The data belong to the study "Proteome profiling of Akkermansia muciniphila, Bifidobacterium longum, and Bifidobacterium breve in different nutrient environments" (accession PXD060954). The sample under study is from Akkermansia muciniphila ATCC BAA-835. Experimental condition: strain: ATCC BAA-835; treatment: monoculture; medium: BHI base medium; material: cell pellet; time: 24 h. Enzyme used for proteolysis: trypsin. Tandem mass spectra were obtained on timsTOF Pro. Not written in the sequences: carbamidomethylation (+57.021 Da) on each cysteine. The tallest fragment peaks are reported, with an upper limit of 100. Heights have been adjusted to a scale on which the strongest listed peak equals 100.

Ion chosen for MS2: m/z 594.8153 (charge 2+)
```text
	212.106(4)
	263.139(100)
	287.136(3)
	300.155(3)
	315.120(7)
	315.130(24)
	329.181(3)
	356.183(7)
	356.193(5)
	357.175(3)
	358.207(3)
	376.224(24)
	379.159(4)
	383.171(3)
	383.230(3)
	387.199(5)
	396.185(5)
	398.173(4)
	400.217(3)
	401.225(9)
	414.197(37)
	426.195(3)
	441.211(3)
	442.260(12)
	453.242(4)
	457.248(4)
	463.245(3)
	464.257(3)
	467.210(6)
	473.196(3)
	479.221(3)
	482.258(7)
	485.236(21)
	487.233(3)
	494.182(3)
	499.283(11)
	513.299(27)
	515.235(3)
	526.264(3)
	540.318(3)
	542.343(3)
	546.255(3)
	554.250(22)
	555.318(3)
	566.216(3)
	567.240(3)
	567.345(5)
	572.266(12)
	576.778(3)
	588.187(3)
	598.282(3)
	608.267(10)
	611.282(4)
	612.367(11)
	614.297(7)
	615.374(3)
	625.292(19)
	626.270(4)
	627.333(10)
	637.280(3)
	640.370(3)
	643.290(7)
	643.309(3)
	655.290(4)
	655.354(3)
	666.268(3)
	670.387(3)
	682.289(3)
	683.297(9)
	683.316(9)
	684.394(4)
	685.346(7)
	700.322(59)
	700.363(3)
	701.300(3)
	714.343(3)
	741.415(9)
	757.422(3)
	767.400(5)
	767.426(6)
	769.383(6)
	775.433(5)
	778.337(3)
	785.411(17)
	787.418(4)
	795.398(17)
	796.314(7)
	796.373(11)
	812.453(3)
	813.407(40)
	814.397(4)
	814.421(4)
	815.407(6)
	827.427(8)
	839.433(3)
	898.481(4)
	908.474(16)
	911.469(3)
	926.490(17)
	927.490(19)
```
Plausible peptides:
  NAEVASAGILPF: 99%
Modifications: none
Monoisotopic mass: 1187.6186 Da
Precursor mass error: -2.2 ppm
Order not shown by the fragments: N1-E3, P11-F12
Ions assigned:
ion	m/z
y2	263.14
b8	700.32
b9	813.41
b4	414.20
y3	376.22
b3	315.13
b6-H2O	554.25
b5	485.24
b7-H2O	625.29
b10 13C	927.49
b10	926.49
b9-H2O	795.40
a9	785.41
b10-H2O	908.47
b6	572.27
b8-NH3	683.30
y8	775.43
b4-H2O	396.19
b7-NH3	626.27
b7	643.31
y8-H2O	757.42
AEV internal	300.16
a3	287.14
VASA internal	329.18